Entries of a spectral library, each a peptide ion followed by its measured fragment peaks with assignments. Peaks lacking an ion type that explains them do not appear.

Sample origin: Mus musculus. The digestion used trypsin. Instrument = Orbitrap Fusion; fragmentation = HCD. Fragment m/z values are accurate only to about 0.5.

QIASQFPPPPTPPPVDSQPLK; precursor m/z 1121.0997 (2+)
784.1	1.000 y15^2
1077.6	0.259 y10
687.0	0.242 y13^2
658.3	0.148 b6-NH3
675.4	0.143 b6
1372.8	0.137 y13
735.5	0.129 y14^2
1566.9	0.115 y15
357.3	0.107 y3
1112.3	0.106 precursor-H2O^2
657.4	0.096 b6-H2O
1469.8	0.077 y14
1078.6	0.077 y10 13C
129.2	0.076 y1-H2O
511.3	0.069 b5-NH3
1567.9	0.063 y15 13C
857.5	0.061 y16^2
1373.8	0.059 y13 13C
572.3	0.056 y5
313.2	0.052 b3
1275.8	0.051 y12
400.2	0.051 b4
147.1	0.045 y1
500.3	0.044 a5
1470.8	0.042 y14 13C
539.3	0.041 y10^2
869.4	0.041 b8
772.4	0.039 b7
296.2	0.038 b3-NH3
528.3	0.036 b5
Confidence: 99%

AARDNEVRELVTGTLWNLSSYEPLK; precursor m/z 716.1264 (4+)
813.7	1.000 b15^2
963.8	0.510 b17^2
823.5	0.479 y7
757.1	0.466 b14^2
159.2	0.380 imm W
906.7	0.310 b16^2
748.2	0.255 b14-H2O^2
357.3	0.238 y3
736.4	0.206 y6
824.4	0.203 y7 13C
680.6	0.160 b18^3
1050.5	0.155 y9
936.5	0.145 y8
130.1	0.122 y1-NH3
804.7	0.115 b15-H2O^2 or y14^2
1051.5	0.094 y9 13C
605.0	0.094 b16^3
627.5	0.076 b11^2
147.2	0.068 y1
649.4	0.064 y5
136.2	0.058 imm Y
129.2	0.057 y1-H2O
358.3	0.054 y3 13C
1033.6	0.051 y9-NH3
1219.6	0.039 y10-NH3
414.3	0.039 b4
1034.6	0.037 y9-NH3 13C
1020.3	0.033 b18^2
468.3	0.033 y4-H2O
486.3	0.033 y4
1220.6	0.025 y10-NH3 13C
Confidence: 99%